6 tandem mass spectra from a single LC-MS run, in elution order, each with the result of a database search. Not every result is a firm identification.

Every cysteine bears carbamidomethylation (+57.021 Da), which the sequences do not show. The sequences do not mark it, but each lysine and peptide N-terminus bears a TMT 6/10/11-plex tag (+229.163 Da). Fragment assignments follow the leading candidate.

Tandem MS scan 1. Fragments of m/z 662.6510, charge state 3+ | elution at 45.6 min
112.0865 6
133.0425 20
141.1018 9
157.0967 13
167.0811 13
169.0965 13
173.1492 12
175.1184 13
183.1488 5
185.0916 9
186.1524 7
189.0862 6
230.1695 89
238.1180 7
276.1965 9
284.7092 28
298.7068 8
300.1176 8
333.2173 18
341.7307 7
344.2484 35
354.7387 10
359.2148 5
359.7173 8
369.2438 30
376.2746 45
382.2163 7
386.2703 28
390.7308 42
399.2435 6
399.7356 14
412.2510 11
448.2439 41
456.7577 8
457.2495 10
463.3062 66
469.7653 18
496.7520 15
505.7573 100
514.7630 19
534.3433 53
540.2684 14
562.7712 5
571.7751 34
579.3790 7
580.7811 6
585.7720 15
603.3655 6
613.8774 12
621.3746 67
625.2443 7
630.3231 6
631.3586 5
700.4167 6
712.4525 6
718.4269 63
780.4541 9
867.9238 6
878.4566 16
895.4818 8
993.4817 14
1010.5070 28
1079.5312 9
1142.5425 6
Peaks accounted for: 505.7573 b7-H3PO4++; 230.1695 cleaved tag; 621.3746 y4; 463.3062 y2; 718.4269 y5; 534.3433 y3; 376.2746 y1; 390.7308 b5-H3PO4++; 448.2439 b6-H3PO4++; 1010.5070 b7-H3PO4; 386.2703 b1; 133.0425 imm C(cam); 333.2173 b4-H3PO4++; 878.4566 y6; 585.7720 b8-H3PO4++; 993.4817 y7; 157.0967 internal PS-CO; 167.0811 internal PS-H2O; 185.0916 internal PS; 780.4541 b5-H3PO4; 298.7068 b3++; 359.7173 y5++; 895.4818 b6-H3PO4; 579.3790 b3-NH3; 112.0865 imm R-NH3; 700.4167 y5-H2O; 603.3655 y4-H2O
Sequence: RPIS[Phospho]DDDCPSASK, firm, 99%
Modifications: phosphorylation on S4
Chemical formula: C73[13C]8H135N20[15N]2O31PS
Measured neutral mass: 1984.931 Da

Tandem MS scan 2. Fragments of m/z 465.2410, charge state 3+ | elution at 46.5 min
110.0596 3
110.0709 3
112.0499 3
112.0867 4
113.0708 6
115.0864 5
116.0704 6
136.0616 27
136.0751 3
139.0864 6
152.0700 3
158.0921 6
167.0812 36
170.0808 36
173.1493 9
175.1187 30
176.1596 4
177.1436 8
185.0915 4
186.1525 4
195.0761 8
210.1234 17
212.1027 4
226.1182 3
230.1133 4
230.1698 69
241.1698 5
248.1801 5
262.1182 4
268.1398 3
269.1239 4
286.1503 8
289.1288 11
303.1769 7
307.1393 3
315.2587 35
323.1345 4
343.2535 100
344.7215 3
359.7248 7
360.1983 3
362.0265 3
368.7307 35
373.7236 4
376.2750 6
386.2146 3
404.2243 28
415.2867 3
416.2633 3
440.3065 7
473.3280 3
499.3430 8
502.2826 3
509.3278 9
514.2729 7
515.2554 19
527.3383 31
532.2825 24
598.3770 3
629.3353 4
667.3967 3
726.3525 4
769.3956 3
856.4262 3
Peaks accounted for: 343.2535 b1; 230.1698 cleaved tag; 167.0812 internal PS-H2O; 315.2587 a1; 527.3383 b3; 175.1187 y1; 404.2243 y3; 532.2825 y4; 515.2554 y4-NH3; 509.3278 b3-H2O; 286.1503 y2-NH3; 499.3430 a3; 440.3065 b2; 303.1769 y2; 514.2729 y4-H2O; 158.0921 y1-NH3; 112.0867 imm R-NH3; 230.1133 internal QT; 212.1027 internal QT-H2O; 629.3353 y5; 185.0915 internal PS; 769.3956 y7-H3PO4; 226.1182 internal PQ; 598.3770 b4; 667.3967 b5-H3PO4; 386.2146 y3-H2O; 856.4262 y8-H3PO4
Sequence: IPSAS[Phospho]PQTQR, firm, 99%
Modifications: phosphorylation on S5
Chemical formula: C53[13C]4H98N16[15N]O21P
Measured neutral mass: 1392.701 Da

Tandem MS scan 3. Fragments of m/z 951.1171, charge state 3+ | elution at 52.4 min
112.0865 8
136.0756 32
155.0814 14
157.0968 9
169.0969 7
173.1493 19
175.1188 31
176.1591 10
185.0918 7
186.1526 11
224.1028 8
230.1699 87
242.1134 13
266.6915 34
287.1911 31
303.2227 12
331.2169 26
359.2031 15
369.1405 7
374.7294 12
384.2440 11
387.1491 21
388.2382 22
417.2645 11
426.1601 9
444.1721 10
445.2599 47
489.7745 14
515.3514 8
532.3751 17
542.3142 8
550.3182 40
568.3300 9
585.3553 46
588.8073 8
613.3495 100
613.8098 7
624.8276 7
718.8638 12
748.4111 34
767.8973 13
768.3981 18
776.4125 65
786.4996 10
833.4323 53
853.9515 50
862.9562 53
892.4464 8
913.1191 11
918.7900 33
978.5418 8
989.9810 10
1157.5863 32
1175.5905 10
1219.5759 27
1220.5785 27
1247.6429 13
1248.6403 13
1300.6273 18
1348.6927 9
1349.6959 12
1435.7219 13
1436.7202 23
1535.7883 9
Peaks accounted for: 613.3495 b5; 230.1699 cleaved tag; 776.4125 b6; 833.4323 b7; 445.2599 b3; 585.3553 a5; 266.6915 y2++; 136.0756 imm Y; 175.1188 y1; 1220.5785 b11 isotope; 1219.5759 b11; 331.2169 b1; 1436.7202 y11-H3PO4 isotope; 388.2382 b2; 387.1491 internal PSSD; 1300.6273 b12-H2O; 768.3981 y12-H3PO4++ isotope; 532.3751 y2; 155.0814 internal GP; 489.7745 y6++; 1435.7219 y11-H3PO4; 1248.6403 y9-H3PO4 isotope; 242.1134 internal GPS; 1247.6429 y9-H3PO4; 767.8973 y12-H3PO4++; 1349.6959 y10-H3PO4 isotope; 303.2227 a1; 374.7294 y4++; 417.2645 a3; 1348.6927 y10-H3PO4; 157.0968 internal PS-CO; 112.0865 imm R-NH3; 542.3142 b4; 515.3514 y2-NH3; 978.5418 y6; 224.1028 internal GPS-H2O; 588.8073 y8-H3PO4++; 185.0918 internal PS; 169.0969 internal PA
Sequence: TGGPAYGPSSDVSTAS[Phospho]ETESEKR, good, 90%
Modifications: phosphorylation on S16
Chemical formula: C110[13C]8H190N29[15N]2O48P
Measured neutral mass: 2850.329 Da

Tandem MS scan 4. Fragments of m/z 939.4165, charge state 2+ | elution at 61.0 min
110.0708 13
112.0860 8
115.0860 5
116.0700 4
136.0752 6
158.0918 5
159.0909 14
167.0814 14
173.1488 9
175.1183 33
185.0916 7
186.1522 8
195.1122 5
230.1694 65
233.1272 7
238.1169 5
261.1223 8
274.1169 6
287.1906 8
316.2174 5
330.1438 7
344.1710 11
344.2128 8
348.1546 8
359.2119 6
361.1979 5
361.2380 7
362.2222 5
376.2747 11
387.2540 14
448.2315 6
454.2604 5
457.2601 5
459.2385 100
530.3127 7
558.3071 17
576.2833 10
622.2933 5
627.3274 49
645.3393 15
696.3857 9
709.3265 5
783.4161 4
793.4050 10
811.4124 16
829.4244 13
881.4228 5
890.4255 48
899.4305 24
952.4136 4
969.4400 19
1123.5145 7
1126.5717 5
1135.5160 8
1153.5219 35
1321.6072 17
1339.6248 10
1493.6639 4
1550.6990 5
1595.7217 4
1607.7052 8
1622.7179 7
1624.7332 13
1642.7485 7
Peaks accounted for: 459.2385 b3; 230.1694 cleaved tag; 627.3274 b5-H3PO4; 890.4255 parent-H3PO4++; 1153.5219 y10; 175.1183 y1; 969.4400 y8; 558.3071 b4; 1321.6072 y12-H3PO4; 811.4124 b7-H3PO4; 167.0814 internal PS-H2O; 159.0909 imm W; 344.1710 y2-NH3; 112.0860 imm R-NH3; 344.2128 b2; 287.1906 b1; 348.1546 internal SPY; 1135.5160 y10-H2O; 261.1223 internal PY; 530.3127 a4; 185.0916 internal PS; 233.1272 internal PY-CO; 330.1438 internal SPY-H2O; 448.2315 y3; 274.1169 internal SW; 136.0752 imm Y; 158.0918 y1-NH3; 622.2933 y5; 709.3265 y6; 316.2174 a2; 361.1979 y2; 1493.6639 y14-H3PO4; 952.4136 y8-NH3
Sequence: GGDVS[Phospho]PSPYSSSSWR, tentative, 60%; or GGDVSPS[Phospho]PYSSSSWR, tentative, 40%
Measured neutral mass: 1876.818 Da

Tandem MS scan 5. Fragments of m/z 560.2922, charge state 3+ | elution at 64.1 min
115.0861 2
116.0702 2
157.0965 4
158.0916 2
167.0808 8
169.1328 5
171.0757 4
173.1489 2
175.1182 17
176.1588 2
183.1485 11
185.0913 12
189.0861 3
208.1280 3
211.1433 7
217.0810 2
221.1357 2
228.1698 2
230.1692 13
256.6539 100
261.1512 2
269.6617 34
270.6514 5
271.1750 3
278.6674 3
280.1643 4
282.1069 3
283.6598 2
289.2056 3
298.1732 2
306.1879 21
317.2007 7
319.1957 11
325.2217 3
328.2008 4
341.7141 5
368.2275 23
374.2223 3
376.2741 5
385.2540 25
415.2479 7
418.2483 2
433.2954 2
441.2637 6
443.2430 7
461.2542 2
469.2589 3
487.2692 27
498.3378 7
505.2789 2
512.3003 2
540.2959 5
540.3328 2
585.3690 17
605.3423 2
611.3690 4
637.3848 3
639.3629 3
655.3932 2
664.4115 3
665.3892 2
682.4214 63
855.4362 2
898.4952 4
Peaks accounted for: 682.4214 y6; 487.2692 b3-H3PO4; 385.2540 y3; 368.2275 y3-NH3; 585.3690 y5; 175.1182 y1; 230.1692 cleaved tag; 498.3378 y4; 317.2007 b1; 341.7141 y6++; 898.4952 y8; 280.1643 internal PVT-H2O; 664.4115 y6-H2O; 271.1750 y2-NH3; 289.2056 a1; 158.0916 y1-NH3; 298.1732 internal PVT; 665.3892 y6-NH3; 418.2483 b2
Sequence: STS[Phospho]PVTDPSIPIR, fair, 75%; or STSPVT[Phospho]DPSIPIR, speculative, 20%
Measured neutral mass: 1677.855 Da

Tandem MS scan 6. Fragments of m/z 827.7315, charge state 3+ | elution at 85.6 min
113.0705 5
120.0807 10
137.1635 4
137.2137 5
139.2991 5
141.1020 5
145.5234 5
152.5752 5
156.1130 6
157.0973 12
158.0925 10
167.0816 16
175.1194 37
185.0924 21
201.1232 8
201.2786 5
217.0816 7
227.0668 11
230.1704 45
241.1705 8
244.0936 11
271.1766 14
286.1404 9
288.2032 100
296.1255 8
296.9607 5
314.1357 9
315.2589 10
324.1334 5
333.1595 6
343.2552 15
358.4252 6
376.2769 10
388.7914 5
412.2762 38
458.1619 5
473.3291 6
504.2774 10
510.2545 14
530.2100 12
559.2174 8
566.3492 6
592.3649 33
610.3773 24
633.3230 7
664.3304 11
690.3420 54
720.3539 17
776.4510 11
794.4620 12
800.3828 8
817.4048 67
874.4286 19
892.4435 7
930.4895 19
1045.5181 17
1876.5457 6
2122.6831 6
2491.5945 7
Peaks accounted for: 288.2032 y2; 817.4048 y7; 690.3420 b4-H2O; 230.1704 cleaved tag; 412.2762 b2-H3PO4; 175.1194 y1; 610.3773 b4-H3PO4; 185.0924 internal PS; 930.4895 y8; 874.4286 b6-H2O; 720.3539 y6; 1045.5181 y9; 167.0816 internal PS-H2O; 343.2552 b1; 271.1766 y2-NH3; 510.2545 b2; 794.4620 b6-H3PO4; 530.2100 internal PSETD; 157.0973 internal PS-CO; 244.0936 internal QD; 315.2589 a1; 504.2774 y4; 158.0925 y1-NH3; 286.1404 internal TPS; 314.1357 internal PSE; 296.1255 internal PSE-H2O; 559.2174 internal PSMQD; 800.3828 y7-NH3; 633.3230 y5; 217.0816 internal SE; 892.4435 b6
Sequence: LS[Phospho]PTPSMQDGLDLPSETDLR, firm, 99%
Modifications: phosphorylation on S2
Chemical formula: C99[13C]4H171N25[15N]O40PS
Measured neutral mass: 2480.173 Da

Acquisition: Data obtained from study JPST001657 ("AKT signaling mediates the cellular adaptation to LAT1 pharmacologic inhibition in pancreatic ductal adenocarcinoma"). Species of origin: Homo sapiens. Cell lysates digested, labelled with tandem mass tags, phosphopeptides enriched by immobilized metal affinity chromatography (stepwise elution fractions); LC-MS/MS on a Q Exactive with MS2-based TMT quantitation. The proteins had been digested by trypsin. The instrument was Q Exactive.